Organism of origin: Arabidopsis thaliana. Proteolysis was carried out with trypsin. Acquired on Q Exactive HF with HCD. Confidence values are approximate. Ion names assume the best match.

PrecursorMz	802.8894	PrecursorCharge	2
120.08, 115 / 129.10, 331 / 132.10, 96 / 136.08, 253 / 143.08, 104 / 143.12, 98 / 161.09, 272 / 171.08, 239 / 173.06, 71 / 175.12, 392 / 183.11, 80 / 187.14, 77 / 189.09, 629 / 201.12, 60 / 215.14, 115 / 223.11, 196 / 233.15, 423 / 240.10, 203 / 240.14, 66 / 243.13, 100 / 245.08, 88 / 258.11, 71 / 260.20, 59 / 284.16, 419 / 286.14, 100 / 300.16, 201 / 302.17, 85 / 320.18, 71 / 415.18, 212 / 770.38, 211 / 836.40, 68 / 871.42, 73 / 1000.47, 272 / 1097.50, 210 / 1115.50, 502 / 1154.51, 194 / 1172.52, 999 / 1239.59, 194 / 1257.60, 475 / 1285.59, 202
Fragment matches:
132.10	y1
161.09	internal ST-CO
171.08	internal ST-H2O
173.06	internal DG
183.11	internal IS-H2O
189.09	internal ST
201.12	internal IS
215.14	y2-H2O
233.15	y2
240.10	b2-H2O
245.08	internal ED
258.11	b2
286.14	internal DGI
302.17	y3-H2O
320.18	y3
415.18	internal EDGI
770.38	b6
871.42	b7
1000.47	b8
1097.50	b9-H2O
1115.50	b9
1154.51	b10-H2O
1172.52	b10
1285.59	b11
Peptide matches:
#1 EQLRNETEDGISTL 99%
Formula: C65H109N19O28
Calculated monoisotopic mass: 1603.7689 Da
Precursor mass error: -2.9 ppm
Intensity explained: 63%
Bonds covered: 9 of 13
Precursor neutral mass: 1603.764 Da
Residues whose order the peaks leave open: E1-Q2, L3-E6